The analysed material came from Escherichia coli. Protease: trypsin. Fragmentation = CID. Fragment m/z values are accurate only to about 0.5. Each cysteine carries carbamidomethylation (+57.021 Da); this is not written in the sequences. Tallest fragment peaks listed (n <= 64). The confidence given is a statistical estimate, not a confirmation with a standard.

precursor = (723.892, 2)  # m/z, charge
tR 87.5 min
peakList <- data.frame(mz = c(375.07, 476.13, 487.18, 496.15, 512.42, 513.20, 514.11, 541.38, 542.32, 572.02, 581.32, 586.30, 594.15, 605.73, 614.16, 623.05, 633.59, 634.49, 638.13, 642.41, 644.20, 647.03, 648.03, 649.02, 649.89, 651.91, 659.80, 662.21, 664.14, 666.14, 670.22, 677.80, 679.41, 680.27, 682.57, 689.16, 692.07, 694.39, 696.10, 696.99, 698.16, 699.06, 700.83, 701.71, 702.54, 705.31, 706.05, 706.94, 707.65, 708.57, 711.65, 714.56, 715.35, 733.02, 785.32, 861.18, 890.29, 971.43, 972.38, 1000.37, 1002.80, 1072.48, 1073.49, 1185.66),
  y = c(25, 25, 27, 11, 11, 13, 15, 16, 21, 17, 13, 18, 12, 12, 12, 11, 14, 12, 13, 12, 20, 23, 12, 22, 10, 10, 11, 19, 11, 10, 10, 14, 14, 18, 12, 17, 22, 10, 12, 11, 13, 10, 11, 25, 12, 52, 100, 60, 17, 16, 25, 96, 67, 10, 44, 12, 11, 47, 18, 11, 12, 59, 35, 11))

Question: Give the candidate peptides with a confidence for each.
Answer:
#1 M(+15.99)NLTWAQVGGILK (almost certain)

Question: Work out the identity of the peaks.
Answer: 487.18 is y5, 586.30 is y6 +V, 785.32 is y8 +AQ, 971.43 is y9 +W, 1072.48 is y10 +T, 1185.66 is y11 +L, 375.07 is b3 +M(+15.99)NL, 476.13 is b4 +T, 662.21 is b5 +W, 644.20 is b5-H2O, 1000.37 is b9-NH3, 972.38 is y9 13C, 1073.49 is y10 13C

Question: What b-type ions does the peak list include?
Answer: b3, b4 and b5.

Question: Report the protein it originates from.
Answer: Deoxyguanosinetriphosphate triphosphohydrolase (dgt, Q8X8Y9), residues 199 to 211.